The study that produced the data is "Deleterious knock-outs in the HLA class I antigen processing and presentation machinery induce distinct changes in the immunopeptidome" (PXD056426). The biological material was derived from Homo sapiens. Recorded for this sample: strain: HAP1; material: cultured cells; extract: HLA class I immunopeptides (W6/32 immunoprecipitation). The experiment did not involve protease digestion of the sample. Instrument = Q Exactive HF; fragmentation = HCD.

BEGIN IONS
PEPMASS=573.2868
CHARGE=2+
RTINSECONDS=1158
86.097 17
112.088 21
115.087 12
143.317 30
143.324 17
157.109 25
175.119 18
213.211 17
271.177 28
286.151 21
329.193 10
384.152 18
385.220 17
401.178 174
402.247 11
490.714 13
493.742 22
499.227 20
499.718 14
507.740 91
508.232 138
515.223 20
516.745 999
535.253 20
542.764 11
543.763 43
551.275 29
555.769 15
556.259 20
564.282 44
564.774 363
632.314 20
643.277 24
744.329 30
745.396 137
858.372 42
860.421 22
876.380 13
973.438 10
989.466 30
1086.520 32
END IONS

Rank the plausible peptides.
REDNQTNRL
Match probability: 0.99

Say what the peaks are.
y3 (402.247), y6 (745.396), y7 (860.421), y8 (989.466), b2 (286.151), b3 (401.178), b4 (515.223), b5 (643.277), b6 (744.329), b7 (858.372), b8++ (507.740), y2-NH3 (271.177), y3-NH3 (385.220), b3-NH3 (384.152), b8-NH3++ (499.227), precursor-H2O++ (564.282), precursor-NH3++ (564.774), immonium L/I (86.097), immonium R-NH3 (112.088)

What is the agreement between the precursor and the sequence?
m/z (calc) = 573.2865; error = +0.5 ppm.

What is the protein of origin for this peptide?
Guanine nucleotide-binding protein G(s) subunit alpha isoforms short (GNAS, P63092), residues 258 to 266.